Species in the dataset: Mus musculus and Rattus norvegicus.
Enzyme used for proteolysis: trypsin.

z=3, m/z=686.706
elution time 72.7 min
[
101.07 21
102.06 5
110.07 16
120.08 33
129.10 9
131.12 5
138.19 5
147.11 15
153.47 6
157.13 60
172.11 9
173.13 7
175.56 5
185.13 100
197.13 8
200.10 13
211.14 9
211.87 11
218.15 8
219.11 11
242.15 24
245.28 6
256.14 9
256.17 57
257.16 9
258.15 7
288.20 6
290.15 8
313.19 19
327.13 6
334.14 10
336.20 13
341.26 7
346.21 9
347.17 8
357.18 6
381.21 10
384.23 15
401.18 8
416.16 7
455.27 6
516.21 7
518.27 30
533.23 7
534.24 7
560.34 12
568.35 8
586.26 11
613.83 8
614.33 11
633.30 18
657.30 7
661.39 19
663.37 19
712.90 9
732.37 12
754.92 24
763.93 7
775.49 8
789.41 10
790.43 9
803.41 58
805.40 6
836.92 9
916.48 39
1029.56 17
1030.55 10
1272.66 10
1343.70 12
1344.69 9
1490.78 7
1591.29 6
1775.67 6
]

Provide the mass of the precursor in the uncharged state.
The calculation (m/z − 1.00728) × 3 returns 2057.096 Da.

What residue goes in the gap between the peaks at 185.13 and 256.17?
Delta = 71.04; match: alanine (A) (residue mass 71.04).

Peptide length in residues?
It has 19 residues.

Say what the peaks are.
[(147.11, "y1 +K"), (218.15, "y2 +A"), (381.21, "y3 +Y"), (518.27, "y4 +H"), (633.30, "y5 +D"), (732.37, "y6 +V"), (803.41, "y7 +A"), (916.48, "y8 +I"), (1272.66, "y11 +DQL"), (1343.70, "y12 +A"), (1490.78, "y13 +F"), (185.13, "b2 +IA"), (256.17, "b3 +A"), (568.35, "b6 +LQA"), (129.10, "y1-H2O"), (836.92, "y15-NH3^2+"), (157.13, "a2"), (1029.56, "prec^2+"), (172.11, "int(QA-CO)"), (200.10, "int(QA)"), (219.11, "int(AF)"), (242.15, "int(LQ)"), (290.15, "int(AFA)"), (313.19, "int(ALQ)"), (334.14, "int(FAD)"), (347.17, "int(QAF)"), (357.18, "int(DQL)"), (384.23, "int(AALQ)"), (416.16, "int(DHY)"), (101.07, "imm Q"), (110.07, "imm H"), (120.08, "imm F")]

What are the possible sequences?
IAALQAFADQLIAVDHYAK (prob. 99%)

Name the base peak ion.
The signal at m/z 185.13 is annotated b2: the first 2 residues (IA), charge 1+.

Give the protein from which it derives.
Spectrin alpha chain, non-erythrocytic 1 (Sptan1, P16546, Mus musculus), residues 1501 to 1519 (other genes whose proteins hold it: 3).

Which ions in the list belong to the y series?
y1, y2, y3, y4, y5, y6, y7, y8, y11, y12 and y13.